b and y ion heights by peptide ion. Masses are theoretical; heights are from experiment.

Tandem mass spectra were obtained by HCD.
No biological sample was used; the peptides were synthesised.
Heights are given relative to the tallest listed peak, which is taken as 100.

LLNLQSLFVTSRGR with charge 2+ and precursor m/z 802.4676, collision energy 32
1150.63 / 23.00% (y(10)), 1022.57 / 34.01% (y(9)), 935.54 / 17.00% (y(8)), 822.46 / 23.00% (y(7))
689.38 / 66.99% (y(12) 2+), 675.39 / 17.00% (y(6)), 632.36 / 25.00% (y(11) 2+), 576.32 / 31.01% (y(5))
454.30 / 18.01% (b(4)), 341.22 / 100.00% (b(3)), 232.14 / 24.00% (y(2)), 227.18 / 45.00% (b(2))
175.12 / 56.98% (y(1))

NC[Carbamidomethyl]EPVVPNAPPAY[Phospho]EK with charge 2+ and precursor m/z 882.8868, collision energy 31
1361.65 / 23.00% (y(12)), 1165.53 / 11.00% (y(10)), 1066.46 / 100.00% (y(9)), 969.41 / 6.00% (y(8))
855.36 / 14.00% (y(7)), 784.33 / 79.00% (y(6)), 699.31 / 11.00% (b(6)), 687.27 / 9.00% (y(5))
681.33 / 4.00% (y(12) 2+), 600.24 / 12.00% (b(5)), 533.73 / 5.00% (y(9) 2+), 519.19 / 4.00% (y(3))
501.18 / 5.00% (b(4)), 404.12 / 36.01% (b(3)), 275.08 / 37.01% (b(2)), 147.11 / 2.00% (y(1))

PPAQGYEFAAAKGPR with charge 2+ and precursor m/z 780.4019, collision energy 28
1462.74 / 9.00% (y(14)), 1365.69 / 14.00% (y(13)), 1294.65 / 11.00% (y(12)), 1231.61 / 8.00% (b(12))
1166.60 / 25.00% (y(11)), 1109.57 / 11.00% (y(10)), 1032.48 / 5.00% (b(10)), 946.51 / 12.00% (y(9))
817.47 / 11.00% (y(8)), 743.34 / 8.00% (b(7)), 731.88 / 100.00% (y(14) 2+), 683.35 / 11.00% (y(13) 2+)
670.40 / 10.00% (y(7)), 647.83 / 9.00% (y(12) 2+), 614.29 / 4.00% (b(6)), 599.36 / 5.00% (y(6))
528.33 / 4.00% (y(5)), 457.29 / 6.00% (y(4)), 451.23 / 4.00% (b(5)), 394.21 / 16.00% (b(4))
329.19 / 9.00% (y(3)), 266.15 / 9.00% (b(3))